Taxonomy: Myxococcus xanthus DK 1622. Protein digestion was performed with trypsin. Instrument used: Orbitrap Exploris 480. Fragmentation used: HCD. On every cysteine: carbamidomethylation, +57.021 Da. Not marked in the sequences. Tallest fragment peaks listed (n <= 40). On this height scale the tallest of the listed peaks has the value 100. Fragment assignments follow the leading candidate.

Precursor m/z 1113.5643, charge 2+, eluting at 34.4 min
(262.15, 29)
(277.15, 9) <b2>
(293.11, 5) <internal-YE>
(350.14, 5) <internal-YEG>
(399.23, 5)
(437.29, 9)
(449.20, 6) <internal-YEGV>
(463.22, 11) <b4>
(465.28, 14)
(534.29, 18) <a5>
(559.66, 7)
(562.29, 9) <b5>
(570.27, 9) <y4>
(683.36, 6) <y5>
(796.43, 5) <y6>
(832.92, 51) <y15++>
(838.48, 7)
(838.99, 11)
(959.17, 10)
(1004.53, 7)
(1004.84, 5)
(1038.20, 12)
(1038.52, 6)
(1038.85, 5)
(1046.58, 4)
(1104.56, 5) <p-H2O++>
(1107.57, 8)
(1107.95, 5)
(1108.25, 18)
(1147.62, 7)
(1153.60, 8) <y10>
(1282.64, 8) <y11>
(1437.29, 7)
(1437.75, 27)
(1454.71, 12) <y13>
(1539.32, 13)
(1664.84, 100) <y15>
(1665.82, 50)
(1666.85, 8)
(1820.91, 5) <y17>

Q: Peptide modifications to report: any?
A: Negative.

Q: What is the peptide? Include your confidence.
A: LYEGVPLGDEGQTALITYMR (prob. 99%)

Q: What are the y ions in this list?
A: y4, y5, y6, y10, y11, y13, y15 and y17.

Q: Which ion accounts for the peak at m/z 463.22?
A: m/z 463.22 is identified as b4, representing the first 4 residues (LYEG), charge 1+.